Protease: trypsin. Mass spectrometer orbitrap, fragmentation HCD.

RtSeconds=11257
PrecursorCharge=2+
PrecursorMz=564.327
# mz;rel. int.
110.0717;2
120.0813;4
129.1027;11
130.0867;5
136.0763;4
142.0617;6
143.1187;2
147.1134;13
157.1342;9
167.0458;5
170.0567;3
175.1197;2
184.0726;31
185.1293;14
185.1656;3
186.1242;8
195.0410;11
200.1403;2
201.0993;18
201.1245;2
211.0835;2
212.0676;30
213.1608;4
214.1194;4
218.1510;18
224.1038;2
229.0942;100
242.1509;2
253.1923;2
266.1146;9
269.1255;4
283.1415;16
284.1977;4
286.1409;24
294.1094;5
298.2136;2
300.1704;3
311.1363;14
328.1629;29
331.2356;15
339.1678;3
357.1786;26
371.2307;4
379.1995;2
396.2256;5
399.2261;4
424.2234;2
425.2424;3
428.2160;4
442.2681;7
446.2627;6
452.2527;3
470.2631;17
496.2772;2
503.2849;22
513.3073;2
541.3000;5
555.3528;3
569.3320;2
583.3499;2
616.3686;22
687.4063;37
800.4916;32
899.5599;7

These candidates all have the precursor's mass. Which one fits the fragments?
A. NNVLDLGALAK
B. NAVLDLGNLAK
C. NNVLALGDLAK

C - NNVLALGDLAK. Count the b and y ions that match: 8 for A, 3 for B and 11 for C.

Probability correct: 99%
Peak assignments: y1 (147.1134) | y2 (218.1510) | y3 (331.2356) | y4 (446.2627) | y5 (503.2849) | y6 (616.3686) | y7 (687.4063) | y8 (800.4916) | y9 (899.5599) | b2 (229.0942) | b3 (328.1629) | y1-H2O (129.1027) | y1-NH3 (130.0867) | y2-H2O (200.1403) | y2-NH3 (201.1245) | b2-H2O (211.0835) | b2-NH3 (212.0676) | b3-NH3 (311.1363) | b4-NH3 (424.2234) | a2 (201.0993) | a3 (300.1704) | LA-CO internal (157.1342) | LA internal (185.1293) | VL-CO internal (185.1656) | NV-CO internal (186.1242) | VL internal (213.1608) | NV internal (214.1194) | ALG internal (242.1509) | VLA internal (284.1977) | LGD internal (286.1409) | LAL internal (298.2136) | ALGD internal (357.1786) | LGDL internal (399.2261)